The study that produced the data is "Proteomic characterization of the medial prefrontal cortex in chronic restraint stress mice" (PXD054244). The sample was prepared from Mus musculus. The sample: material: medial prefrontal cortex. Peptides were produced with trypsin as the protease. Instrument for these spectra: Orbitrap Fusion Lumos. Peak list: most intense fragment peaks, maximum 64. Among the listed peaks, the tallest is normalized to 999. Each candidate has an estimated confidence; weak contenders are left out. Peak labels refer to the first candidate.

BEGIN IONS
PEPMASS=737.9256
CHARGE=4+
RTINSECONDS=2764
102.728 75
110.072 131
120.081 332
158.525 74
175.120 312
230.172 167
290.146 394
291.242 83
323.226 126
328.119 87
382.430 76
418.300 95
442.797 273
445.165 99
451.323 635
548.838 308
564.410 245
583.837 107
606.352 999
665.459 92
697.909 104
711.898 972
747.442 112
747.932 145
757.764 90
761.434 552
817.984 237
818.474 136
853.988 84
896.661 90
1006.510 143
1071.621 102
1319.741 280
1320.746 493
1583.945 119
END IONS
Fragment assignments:
m/z 606.352: b5²⁺
m/z 711.898: b7²⁺
m/z 451.323: y1
m/z 761.434: b8²⁺
m/z 120.081: imm(F)
m/z 548.838: b4²⁺
m/z 442.797: b2²⁺
m/z 564.410: y2
m/z 817.984: b9²⁺
m/z 1071.621: y7
m/z 665.459: y3
Match: (+304.21)-FK(+304.21)PDDPNVLATASFDGTIK(+304.21)
Assignment confidence: near certain
Modifications: a TMTpro tag on the N-terminus, a TMTpro tag on K2 and a TMTpro tag on K19
Elemental formula: C116[13C]21H217N25[15N]6O39
From protein: WD repeat domain 17 (Wdr17, E9Q271)
Location: 401-419
Species: Mus musculus